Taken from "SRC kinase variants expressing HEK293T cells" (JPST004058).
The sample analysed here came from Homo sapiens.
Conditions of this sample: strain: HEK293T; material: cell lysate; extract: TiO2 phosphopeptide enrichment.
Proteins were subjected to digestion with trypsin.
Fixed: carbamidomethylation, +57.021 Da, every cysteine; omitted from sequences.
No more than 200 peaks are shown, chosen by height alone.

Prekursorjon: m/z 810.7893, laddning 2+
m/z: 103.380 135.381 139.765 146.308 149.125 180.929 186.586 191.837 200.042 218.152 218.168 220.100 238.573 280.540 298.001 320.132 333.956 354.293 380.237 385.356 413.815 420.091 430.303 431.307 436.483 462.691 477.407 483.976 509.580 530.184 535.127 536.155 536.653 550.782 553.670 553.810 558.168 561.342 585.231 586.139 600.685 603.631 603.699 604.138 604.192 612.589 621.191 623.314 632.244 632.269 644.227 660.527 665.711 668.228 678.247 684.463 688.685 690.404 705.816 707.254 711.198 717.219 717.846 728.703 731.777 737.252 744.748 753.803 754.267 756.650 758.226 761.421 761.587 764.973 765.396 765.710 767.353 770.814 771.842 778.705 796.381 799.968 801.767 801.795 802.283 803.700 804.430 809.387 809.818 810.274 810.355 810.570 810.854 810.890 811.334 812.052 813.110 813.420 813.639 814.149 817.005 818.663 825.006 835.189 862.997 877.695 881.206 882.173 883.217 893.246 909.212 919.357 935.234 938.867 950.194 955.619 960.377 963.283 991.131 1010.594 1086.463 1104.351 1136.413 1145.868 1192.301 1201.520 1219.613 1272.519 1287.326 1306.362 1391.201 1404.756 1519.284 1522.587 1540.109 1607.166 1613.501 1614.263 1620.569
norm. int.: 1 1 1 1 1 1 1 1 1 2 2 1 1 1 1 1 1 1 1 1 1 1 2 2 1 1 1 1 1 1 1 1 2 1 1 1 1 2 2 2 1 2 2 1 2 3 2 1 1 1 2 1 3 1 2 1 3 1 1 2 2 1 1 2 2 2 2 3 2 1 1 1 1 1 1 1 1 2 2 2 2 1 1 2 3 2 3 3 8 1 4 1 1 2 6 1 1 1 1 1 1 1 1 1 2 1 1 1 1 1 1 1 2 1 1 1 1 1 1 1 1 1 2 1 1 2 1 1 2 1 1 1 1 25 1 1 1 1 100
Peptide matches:
1. DHS(ph)DS(ph)DDQMLVAK [0.90]
Modified residues: phosphorylation on S3 and phosphorylation on S5 | Theoretical neutral mass: 1619.5576 Da | Precursor error: +4.0 ppm | Explained intensity: 44% | Backbone bonds with an ion: 6 of 12 | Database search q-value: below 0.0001 | Source protein: G patch domain-containing protein 2 (GPATCH2, Q9NW75) | Protein positions: 113-125 | Organism: Homo sapiens | Order not fixed by the main ion series: D1-S3, S5-D6, D7-Q8, L10-V11, A12-K13
Fragment matches:
218.15  y2
420.09  b3
430.30  y4
535.13  b4
561.34  y5
603.70  b10-H3PO4 2+
744.75  y12-NH3 2+
801.80  precursor-H2O 2+
802.28  precursor-NH3 2+
804.43  y7
1086.46  y9
1287.33  b10-NH3
1620.57  precursor